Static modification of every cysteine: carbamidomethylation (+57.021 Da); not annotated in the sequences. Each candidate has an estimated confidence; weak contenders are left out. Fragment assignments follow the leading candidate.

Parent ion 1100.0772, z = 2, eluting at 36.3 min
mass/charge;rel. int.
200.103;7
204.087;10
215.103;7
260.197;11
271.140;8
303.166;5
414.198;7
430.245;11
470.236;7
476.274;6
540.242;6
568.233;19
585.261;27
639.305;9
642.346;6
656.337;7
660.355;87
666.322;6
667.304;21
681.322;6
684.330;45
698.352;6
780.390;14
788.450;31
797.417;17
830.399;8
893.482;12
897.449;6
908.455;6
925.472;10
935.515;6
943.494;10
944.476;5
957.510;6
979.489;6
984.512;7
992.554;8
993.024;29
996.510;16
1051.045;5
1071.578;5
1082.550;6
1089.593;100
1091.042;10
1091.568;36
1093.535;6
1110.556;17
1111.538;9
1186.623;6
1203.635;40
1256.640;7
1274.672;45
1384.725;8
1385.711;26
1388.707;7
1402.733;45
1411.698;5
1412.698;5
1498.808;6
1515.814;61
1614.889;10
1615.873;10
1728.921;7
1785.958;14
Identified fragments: 260.197 (y2); 476.274 (y4); 660.355 (y6); 788.450 (y7); 935.515 (y8); 1089.593 (y10); 1203.635 (y11); 1274.672 (y12); 1402.733 (y13); 1515.814 (y14); 1614.889 (y15); 1728.921 (y16); 1785.958 (y17); 893.482 (y17++); 957.510 (y18++); 993.024 (y19++); 215.103 (b2); 414.198 (b4); 585.261 (b6); 684.330 (b7); 797.417 (b8); 925.472 (b9); 996.510 (b10); 1110.556 (b11); 1411.698 (b14); 642.346 (y6-H2O); 1071.578 (y10-H2O); 1384.725 (y13-H2O); 1385.711 (y13-NH3); 984.512 (y19-NH3++); 568.233 (b6-NH3); 666.322 (b7-H2O); 667.304 (b7-NH3); 780.390 (b8-NH3); 979.489 (b10-NH3); 1093.535 (b11-NH3); 897.449 (b18-NH3++); 656.337 (a7); 1091.568 (p-NH3++); 200.103 (internal-AQ); 271.140 (internal-GNV); 430.245 (internal-PGFK); 1412.698 (b14 isotope)
Ranking:
#1 VDAQGNVIQANPGFKPSSEIK [confident, 99%]
Mods: none
Calculated monoisotopic mass: 2198.1331 Da
Intensity explained: 85%
Bond coverage: 15 of 20
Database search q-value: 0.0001

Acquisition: Digestion: trypsin.